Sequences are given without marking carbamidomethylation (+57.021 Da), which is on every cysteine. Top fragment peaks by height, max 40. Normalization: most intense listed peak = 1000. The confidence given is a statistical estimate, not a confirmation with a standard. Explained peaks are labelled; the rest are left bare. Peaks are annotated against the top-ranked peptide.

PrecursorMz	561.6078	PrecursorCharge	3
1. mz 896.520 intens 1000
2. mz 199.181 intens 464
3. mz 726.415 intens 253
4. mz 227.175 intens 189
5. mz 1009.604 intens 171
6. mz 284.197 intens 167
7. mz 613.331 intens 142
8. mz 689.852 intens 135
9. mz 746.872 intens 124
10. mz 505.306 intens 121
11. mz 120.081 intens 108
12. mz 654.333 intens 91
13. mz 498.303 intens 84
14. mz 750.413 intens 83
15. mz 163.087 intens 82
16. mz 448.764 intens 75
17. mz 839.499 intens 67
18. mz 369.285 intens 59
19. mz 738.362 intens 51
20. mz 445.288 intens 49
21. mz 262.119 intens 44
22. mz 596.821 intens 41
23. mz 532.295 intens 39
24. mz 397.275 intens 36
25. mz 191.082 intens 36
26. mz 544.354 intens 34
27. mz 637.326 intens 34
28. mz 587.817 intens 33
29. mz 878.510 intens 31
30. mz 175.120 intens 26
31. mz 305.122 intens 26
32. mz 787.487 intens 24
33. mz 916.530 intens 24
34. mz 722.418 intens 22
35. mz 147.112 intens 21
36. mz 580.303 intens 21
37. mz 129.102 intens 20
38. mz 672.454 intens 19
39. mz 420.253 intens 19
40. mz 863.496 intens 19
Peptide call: no confident match
Measured neutral mass: 1681.802 Da

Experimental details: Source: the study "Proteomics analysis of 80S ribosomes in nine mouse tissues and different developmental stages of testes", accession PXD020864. Organism of origin: Mus musculus. Conditions of this sample: material: testis; time: adult; extract: 80S ribosome (monosome) proteins. The digesting enzyme was trypsin. Instrument: Orbitrap Fusion Lumos (fragmentation by HCD).